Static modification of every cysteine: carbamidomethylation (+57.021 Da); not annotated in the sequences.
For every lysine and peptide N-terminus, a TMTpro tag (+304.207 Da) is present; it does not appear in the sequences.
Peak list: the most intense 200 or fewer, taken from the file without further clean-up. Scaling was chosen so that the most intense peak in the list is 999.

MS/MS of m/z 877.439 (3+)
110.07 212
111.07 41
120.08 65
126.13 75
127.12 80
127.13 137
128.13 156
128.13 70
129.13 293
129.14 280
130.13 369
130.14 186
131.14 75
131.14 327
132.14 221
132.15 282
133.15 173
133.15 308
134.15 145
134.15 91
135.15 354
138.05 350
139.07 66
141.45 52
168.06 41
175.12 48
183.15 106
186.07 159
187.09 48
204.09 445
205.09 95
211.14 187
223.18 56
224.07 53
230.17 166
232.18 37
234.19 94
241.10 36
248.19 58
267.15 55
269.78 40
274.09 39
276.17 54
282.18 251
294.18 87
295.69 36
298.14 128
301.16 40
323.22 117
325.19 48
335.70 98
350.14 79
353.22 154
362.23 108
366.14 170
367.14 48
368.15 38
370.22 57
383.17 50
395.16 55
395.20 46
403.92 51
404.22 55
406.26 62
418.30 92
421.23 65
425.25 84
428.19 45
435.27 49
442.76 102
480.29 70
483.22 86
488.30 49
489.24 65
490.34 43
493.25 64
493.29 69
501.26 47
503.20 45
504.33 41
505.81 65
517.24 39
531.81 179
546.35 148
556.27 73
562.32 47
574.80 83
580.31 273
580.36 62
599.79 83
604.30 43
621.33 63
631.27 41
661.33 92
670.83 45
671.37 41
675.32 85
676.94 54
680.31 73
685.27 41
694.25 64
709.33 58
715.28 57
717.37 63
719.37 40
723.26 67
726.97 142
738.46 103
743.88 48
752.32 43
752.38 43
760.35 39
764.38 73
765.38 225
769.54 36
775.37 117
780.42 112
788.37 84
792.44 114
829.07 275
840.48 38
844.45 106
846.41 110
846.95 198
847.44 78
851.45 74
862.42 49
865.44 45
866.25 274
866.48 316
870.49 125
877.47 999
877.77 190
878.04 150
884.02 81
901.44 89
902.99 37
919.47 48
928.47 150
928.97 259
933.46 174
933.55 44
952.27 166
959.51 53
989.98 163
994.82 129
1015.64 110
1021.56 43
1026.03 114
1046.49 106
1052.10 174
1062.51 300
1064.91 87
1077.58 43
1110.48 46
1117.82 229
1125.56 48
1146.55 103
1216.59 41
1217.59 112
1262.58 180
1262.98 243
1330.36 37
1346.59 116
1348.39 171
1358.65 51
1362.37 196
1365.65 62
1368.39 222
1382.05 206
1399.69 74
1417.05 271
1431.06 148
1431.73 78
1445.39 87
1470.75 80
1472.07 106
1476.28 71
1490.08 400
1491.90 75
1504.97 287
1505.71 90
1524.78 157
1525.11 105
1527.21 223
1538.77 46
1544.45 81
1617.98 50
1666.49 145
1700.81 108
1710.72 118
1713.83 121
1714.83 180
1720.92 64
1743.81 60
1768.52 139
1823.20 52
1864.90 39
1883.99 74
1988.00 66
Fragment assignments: reporter ion = 126.13, reporter ion = 127.12, reporter ion = 127.13, reporter ion = 128.13, reporter ion = 128.13, reporter ion = 129.13, reporter ion = 129.14, reporter ion = 130.13, reporter ion = 130.14, reporter ion = 131.14, reporter ion = 131.14, reporter ion = 132.14, reporter ion = 132.15, reporter ion = 133.15, reporter ion = 133.15, reporter ion = 134.15, reporter ion = 134.15, reporter ion = 135.15, y1 = 175.12, y2 = 276.17, y3 = 404.22, y12-H2O^2 = 599.79, y5 = 604.30, y6 = 661.33, y14-H2O^2 = 670.83, b4 = 765.38, y7 = 775.37, y8 = 846.41, b5 = 862.42, b6 = 933.46, y10 = 1046.49, b7 = 1062.51, y12 = 1216.59, y14 = 1358.65
Candidates, best first: {"MEAEPAEPLAAAVEAANGAEQTR": "90%"}
Modified residues: only the fixed ones
Chemical formula: C104[13C]7H181N29[15N]2O40S
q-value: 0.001
Protein: Smoothelin (SMTN, P53814)
Precursor neutral mass: 2629.295 Da
Order not fixed by the main ion series: M1-E4, P8-L9, A12-V13, E14-A15, A19-E20

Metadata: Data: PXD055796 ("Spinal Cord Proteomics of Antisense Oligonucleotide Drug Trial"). Sample from Homo sapiens. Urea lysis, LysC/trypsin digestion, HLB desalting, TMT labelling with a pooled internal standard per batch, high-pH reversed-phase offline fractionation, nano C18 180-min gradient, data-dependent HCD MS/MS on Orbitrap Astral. Recorded for this sample: run type: fraction series; material: spinal cord tissue; extract: high-pH reversed-phase peptide fraction; fraction: 43. Proteins were cut into peptides with trypsin. The spectra come from Orbitrap Astral, and fragmentation was by HCD.